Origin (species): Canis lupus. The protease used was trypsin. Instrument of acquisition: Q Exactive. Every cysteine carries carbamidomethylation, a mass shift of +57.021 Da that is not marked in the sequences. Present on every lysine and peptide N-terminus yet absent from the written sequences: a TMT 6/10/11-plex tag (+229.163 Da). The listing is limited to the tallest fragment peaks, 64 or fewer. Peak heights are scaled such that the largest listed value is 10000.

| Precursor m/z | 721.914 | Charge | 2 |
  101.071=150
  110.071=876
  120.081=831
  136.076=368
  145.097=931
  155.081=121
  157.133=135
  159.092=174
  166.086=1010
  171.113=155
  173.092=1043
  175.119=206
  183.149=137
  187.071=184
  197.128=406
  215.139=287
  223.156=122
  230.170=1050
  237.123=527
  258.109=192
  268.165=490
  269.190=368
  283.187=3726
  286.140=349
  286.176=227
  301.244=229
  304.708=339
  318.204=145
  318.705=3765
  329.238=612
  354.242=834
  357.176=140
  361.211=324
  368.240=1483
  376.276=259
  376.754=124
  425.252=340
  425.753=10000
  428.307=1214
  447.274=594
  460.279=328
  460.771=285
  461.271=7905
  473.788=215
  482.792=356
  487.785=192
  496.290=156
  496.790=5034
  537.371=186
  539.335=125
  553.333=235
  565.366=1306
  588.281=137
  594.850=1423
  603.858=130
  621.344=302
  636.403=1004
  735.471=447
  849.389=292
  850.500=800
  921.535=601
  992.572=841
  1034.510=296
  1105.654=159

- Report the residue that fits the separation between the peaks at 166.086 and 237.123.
  The gap comes to 71.037. The residue that fits is alanine (A), residue mass 71.037.

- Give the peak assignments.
  110.071 [Imm-H], 120.081 [Imm-F], 145.097 [int(TA-28)], 155.081 [int(TA-18)], 166.086 [y1], 171.113 [int(AV)], 173.092 [int(TA)], 187.071 [int(DA)], 197.128 [int(LT-18)], 215.139 [int(LT)], 230.170 [tag ion], 237.123 [y2], 258.109 [int(DAA)], 268.165 [int(ALT-18)], 286.140 [int(AVD)], 286.176 [int(ALT)], 301.244 [a1], 329.238 [b1], 357.176 [int(AVDA)], 425.753 [b6(2+)], 428.307 [b2], 461.271 [b7(2+)], 487.785 [b8-18(2+)], 496.790 [b8(2+)], 537.371 [a3], 553.333 [b9(2+)], 565.366 [b3], 594.850 [b10-18(2+)], 603.858 [b10(2+)], 636.403 [b4], 735.471 [b5], 850.500 [b6], 921.535 [b7], 992.572 [b8], 1105.654 [b9]

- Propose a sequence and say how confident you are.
  VVHAVDAALTAF - firm, 99%

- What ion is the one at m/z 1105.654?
  m/z 1105.654 corresponds to b9, i.e. the first 9 residues (VVHAVDAAL), charge 1+.

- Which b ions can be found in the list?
  b1, b2, b3, b4, b5, b6, b7, b8, b9 and b10.